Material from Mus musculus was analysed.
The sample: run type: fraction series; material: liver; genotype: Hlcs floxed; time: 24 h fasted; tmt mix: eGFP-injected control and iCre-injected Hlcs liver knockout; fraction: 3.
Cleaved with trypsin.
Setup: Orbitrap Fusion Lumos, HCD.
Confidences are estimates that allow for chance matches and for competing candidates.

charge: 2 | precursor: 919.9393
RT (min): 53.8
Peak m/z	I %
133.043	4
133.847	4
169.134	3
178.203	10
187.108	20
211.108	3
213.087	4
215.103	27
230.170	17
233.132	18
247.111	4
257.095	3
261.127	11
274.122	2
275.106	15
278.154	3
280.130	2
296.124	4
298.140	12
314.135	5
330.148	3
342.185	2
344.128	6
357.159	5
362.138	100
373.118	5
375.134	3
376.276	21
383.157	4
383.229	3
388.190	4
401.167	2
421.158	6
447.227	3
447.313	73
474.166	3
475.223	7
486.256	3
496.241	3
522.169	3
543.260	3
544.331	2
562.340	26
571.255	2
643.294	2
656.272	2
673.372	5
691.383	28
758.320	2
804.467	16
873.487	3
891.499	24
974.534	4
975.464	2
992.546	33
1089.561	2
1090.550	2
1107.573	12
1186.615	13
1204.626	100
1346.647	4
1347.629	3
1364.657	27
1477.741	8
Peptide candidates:
  DVM(ox)IC(cam)PDTSLEDAK(tmt)	secure
Calculated monoisotopic mass: 1837.8641 Da; From protein: Parkinson disease protein 7 homolog (Park7, Q99LX0); Location: 49-62; Taxon: Mus musculus; Neutral mass: 1837.864 Da; Residues whose order the peaks leave open: D1-V2
Identified fragments: 133.043 [imm C(cam)], 187.108 [a2+], 213.087 [int(PD)], 215.103 [b2+], 230.170 [intact tag], 233.132 [int(M(ox)I-CO)], 247.111 [int(VM(ox))], 261.127 [int(M(ox)I)], 274.122 [int(IC(cam))], 296.124 [int(PDT-H2O)], 298.140 [b3-CH4SO+], 314.135 [int(PDT)], 344.128 [b3-H2O+], 362.138 [b3+], 373.118 [int(C(cam)PD)], 376.276 [y1+], 401.167 [int(PDTS)], 421.158 [int(M(ox)IC(cam))], 447.227 [a4+], 447.313 [y2+], 474.166 [int(C(cam)PDT)], 475.223 [b4+], 544.331 [y3-H2O+], 562.340 [y3+], 571.255 [b5-CH4SO+], 643.294 [int(PDTSLE)], 673.372 [y4-H2O+], 691.383 [y4+], 804.467 [y5+], 873.487 [y6-H2O+], 891.499 [y6+], 974.534 [y7-H2O+], 992.546 [y7+], 1089.561 [y8-H2O+], 1090.550 [y8-NH3+], 1107.573 [y8+], 1186.615 [y9-H2O+], 1204.626 [y9+], 1346.647 [y10-H2O+], 1347.629 [y10-NH3+], 1364.657 [y10+], 1477.741 [y11+]